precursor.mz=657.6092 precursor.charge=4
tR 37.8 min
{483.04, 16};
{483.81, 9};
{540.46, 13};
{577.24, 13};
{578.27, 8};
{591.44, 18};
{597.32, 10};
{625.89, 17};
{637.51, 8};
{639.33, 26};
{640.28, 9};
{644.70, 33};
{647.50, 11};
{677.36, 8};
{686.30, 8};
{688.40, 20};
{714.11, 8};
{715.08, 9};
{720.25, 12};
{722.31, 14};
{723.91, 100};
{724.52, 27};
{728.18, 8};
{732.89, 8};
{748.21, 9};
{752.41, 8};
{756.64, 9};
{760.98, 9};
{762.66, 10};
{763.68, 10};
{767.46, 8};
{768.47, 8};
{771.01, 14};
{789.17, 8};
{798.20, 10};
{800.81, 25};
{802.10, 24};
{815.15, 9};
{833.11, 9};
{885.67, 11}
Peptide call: VKPGM(+15.99)LGVNIGVPVPREPFSFGGTR
Assignment confidence: probable, 85%
Could also be: -
Share of listed intensity explained: 25%; Protein match: methylmalonate-semialdehyde dehydrogenase (CoA acylating) (MHJ_0219, Q4AAB1); Location: 427-451; Protein's organism: Mesomycoplasma hyopneumoniae; Observed mass: 2626.408 Da; Residues the ladder does not order: V1-P3, G4-I10, G11-V12, P13-R25
Explained peaks:
723.91  y13++
802.10  y15++
591.44  b12++
768.47  y22+++

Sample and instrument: Organisms in this study: Mesomycoplasma hyopneumoniae J and Mesomycoplasma hyopneumoniae 7448. Sample conditions: strain: 7448; treatment: control (no stress). The proteins had been digested by trypsin. Spectra were recorded on LTQ Orbitrap Elite using CID fragmentation. Fragments were measured at unit resolution, so match them within 0.5 m/z.